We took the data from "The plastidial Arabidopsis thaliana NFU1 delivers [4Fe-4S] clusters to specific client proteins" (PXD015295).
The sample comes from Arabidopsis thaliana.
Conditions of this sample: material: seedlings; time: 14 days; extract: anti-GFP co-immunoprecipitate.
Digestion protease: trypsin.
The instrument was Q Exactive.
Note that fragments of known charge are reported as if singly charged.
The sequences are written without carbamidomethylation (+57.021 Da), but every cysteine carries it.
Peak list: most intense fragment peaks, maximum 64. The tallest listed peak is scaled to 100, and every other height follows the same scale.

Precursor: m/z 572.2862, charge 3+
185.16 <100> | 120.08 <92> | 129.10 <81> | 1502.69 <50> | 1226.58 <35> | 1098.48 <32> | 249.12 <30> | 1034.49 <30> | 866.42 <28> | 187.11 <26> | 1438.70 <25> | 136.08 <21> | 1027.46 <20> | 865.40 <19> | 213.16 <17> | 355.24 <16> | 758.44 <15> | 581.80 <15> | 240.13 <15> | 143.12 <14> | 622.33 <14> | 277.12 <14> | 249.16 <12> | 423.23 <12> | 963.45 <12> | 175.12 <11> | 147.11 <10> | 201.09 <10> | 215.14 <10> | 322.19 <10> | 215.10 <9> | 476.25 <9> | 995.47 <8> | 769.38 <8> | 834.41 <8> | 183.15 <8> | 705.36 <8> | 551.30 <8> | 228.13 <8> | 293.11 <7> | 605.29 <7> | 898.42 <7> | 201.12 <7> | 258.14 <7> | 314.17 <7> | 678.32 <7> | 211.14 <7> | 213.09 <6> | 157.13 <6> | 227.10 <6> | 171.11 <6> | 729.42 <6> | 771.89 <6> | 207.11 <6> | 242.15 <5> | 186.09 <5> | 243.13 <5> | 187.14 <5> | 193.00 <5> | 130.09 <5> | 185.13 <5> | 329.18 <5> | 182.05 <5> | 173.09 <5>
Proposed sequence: LVFEKAEEM[Oxidation]AQTFR
Probability correct: 99%
PTMs: oxidation on M9
Elemental formula: C76H119N19O24S
Theoretical neutral mass: 1713.8396 Da
Mass error: -1.7 ppm
Intensity explained: 59%
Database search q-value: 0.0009
Identified fragments:
- 175.12: y1
- 322.19: y2
- 423.23: y3
- 551.30: y4
- 622.33: y5
- 769.38: y6
- 898.42: y7
- 1027.46: y8
- 1098.48: y9
- 1226.58: y10
- 678.32: y11²⁺
- 1502.69: y12
- 213.16: b2
- 705.36: y6-CH4SO
- 963.45: y8-CH4SO
- 1034.49: y9-CH4SO
- 605.29: y10-NH3²⁺
- 1438.70: y12-CH4SO
- 185.16: a2
- 173.09: internal AE-CO
- 201.09: internal AE
- 240.13: internal EK-H2O
- 249.12: internal TF
- 258.14: internal EK
- 277.12: internal FE
- 329.18: internal EKA
- 476.25: internal FEKA
- 120.08: Imm-F